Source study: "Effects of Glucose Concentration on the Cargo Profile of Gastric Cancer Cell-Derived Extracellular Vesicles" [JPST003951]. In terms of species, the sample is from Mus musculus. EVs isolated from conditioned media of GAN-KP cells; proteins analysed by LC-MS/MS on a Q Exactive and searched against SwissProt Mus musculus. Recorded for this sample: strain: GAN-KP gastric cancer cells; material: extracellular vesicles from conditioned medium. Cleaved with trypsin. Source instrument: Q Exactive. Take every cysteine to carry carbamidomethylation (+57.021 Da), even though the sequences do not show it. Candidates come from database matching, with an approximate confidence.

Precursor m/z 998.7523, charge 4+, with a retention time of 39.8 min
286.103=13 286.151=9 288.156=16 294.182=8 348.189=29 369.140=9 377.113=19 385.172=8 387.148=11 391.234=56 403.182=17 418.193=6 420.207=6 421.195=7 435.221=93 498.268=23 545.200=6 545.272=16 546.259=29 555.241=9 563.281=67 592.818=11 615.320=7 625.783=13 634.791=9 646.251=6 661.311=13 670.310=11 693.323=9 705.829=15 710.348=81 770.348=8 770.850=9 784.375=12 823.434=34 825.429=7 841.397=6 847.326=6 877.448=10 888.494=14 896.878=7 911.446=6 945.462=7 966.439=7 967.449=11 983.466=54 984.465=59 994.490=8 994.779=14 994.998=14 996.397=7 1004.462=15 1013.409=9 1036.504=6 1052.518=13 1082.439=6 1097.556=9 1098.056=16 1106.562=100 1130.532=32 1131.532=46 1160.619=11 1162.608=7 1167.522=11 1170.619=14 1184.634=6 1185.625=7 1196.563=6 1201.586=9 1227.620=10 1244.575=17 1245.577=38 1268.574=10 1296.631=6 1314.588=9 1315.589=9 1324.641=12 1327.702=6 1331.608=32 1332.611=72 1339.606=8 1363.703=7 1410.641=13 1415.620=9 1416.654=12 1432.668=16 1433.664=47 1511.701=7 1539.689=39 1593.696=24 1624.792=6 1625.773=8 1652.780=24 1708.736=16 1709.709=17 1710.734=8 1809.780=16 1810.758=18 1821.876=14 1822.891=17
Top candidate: ERPCLQGYYTAAELKPVFDRPPQDSNAPGASGKPFK
Posterior probability: 90%
Could also be: n/a
PTMs: only the fixed ones
Elemental formula: C178H271N49O54S
Calculated monoisotopic mass: 3990.9687 Da
Bond coverage: 16 of 35
Organism: Mus musculus
Residues whose order the peaks leave open: E1-R2, P3-Q6, P16-D19, R20-D24, S25-A27, P28-K33, F35-K36
Matched peaks: 286.151 b2, 294.182 y2, 391.234 y3, 498.268 int. PGASGK, 625.783 b10-H2O^2, 634.791 b10^2, 661.311 b11-H2O^2, 670.310 b11^2, 705.829 b12^2, 770.348 b13^2, 770.850 b13^2 iso1, 784.375 b6, 841.397 b7, 877.448 y17^2, 888.494 y9, 994.490 parent-NH3^4, 1004.462 b8, 1097.556 y21-H2O^2, 1098.056 y21-NH3^2, 1106.562 y21^2, 1160.619 y12, 1167.522 b9, 1170.619 y22^2, 1268.574 b10, 1339.606 b11, 1410.641 b12, 1511.701 a13, 1539.689 b13, 1652.780 b14